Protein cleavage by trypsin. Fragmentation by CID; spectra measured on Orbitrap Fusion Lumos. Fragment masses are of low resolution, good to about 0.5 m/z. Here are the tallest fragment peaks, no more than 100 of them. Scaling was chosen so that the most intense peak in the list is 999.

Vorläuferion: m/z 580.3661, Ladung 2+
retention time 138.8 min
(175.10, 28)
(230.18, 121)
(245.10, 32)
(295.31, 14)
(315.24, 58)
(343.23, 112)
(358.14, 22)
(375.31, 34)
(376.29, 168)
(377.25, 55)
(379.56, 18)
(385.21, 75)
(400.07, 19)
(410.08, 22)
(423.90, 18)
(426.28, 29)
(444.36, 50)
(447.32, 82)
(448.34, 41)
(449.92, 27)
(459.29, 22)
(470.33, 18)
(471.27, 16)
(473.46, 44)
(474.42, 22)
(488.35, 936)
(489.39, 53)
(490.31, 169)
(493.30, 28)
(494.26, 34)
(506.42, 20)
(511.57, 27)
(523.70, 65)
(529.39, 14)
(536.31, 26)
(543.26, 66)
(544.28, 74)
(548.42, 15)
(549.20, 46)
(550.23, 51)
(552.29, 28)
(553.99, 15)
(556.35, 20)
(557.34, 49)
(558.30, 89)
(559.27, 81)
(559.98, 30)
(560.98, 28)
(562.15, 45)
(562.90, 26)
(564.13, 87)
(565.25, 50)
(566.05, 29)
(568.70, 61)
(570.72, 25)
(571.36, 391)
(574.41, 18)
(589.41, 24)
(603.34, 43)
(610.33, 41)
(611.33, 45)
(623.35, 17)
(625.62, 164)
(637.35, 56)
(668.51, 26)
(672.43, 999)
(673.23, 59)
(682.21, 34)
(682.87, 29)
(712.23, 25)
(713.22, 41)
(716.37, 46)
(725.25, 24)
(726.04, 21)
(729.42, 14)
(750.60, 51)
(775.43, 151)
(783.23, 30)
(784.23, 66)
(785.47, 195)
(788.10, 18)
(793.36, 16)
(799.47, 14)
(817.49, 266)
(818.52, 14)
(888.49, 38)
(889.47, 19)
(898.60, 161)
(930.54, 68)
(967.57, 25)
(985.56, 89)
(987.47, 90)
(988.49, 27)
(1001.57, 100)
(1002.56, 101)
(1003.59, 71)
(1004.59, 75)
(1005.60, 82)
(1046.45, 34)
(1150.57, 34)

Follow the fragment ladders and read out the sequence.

The uncharged mass of the precursor at m/z 580.3661 (2+) is 1158.718 Da.

The y ladder begins at 19.018 (water plus a proton) and is read from the C-terminus:
y1 175.10: +156.08 = R
y3 375.31: +200.21 = a mass that would fit A + E, or L/I + S, or T + V
y4 488.35: +113.04 = L/I
y5 603.34: +114.99 = D
y6 716.37: +113.03 = L/I
y7 817.49: +101.12 = T
The whole peptide (MH+) lies 342.23 above the last y ion, matching L/I with the terminal +229.16

The b ladder begins at 1.007 (a proton) and is read from the N-terminus:
b1 343.23: +342.22 = L/I with the terminal +229.16
b2 444.36: +101.13 = T
b3 557.34: +112.98 = L/I
b4 672.43: +115.09 = D
b5 785.47: +113.04 = L/I
b6 898.60: +113.13 = L/I
b7 985.56: +86.96 = S
Gap between the last b ion and the whole peptide (MH+, less water): 156.15 = R

The matching peptide is [TMT6plex]-ITLDLLSR; 1158.718 Da is its calculated mass. Caveat: nothing in these steps tells L from I.

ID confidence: very high, 99%
Fragment annotation:
672.43: b4
488.35: y4
571.36: precursor-H2O^2
817.49: y7
785.47: b5
898.60: b6
343.23: b1
985.56: b7
673.23: b4 isotope
315.24: a1
489.39: y4 isotope
444.36: b2
557.34: b3
716.37: y6
603.34: y5
375.31: y3
245.10: y2-NH3
426.28: b2-H2O
175.10: y1
967.57: b7-H2O
470.33: y4-H2O
818.52: y7 isotope
799.47: y7-H2O
529.39: a3